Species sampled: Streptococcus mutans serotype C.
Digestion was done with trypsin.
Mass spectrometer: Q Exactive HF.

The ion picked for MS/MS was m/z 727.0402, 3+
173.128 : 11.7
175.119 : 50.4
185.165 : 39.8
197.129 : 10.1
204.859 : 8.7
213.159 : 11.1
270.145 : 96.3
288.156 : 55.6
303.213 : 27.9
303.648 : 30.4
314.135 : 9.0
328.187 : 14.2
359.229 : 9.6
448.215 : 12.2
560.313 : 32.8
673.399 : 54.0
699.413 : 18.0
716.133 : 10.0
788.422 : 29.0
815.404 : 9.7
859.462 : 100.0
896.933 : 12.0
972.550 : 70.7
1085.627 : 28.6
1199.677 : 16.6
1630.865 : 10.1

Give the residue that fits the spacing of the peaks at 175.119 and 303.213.
Gap 128.094: lysine (K), residue mass 128.095.

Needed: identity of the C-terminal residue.
Arginine (R)

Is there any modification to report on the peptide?
No, none.

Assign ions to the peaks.
175.12 (y1 +R); 303.21 (y2 +K); 560.31 (y5 +GAE); 673.40 (y6 +L); 788.42 (y7 +D); 859.46 (y8 +A); 972.55 (y9 +I); 1085.63 (y10 +L); 1199.68 (y11 +N); 815.40 (y15^2); 896.93 (y16^2 +Y); 288.16 (b3 +SSL); 270.15 (b3-H2O); 185.17 (int LV-CO); 213.16 (int LV)

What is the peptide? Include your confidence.
SSLVYDSNNNLIADLGAEKR (prob. 99%)

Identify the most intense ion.
mz=859.462; ion=y8; description=the last 8 residues (ADLGAEKR), charge 1+

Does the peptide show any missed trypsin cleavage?
Uncut after K19; total 1.

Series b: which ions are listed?
b3.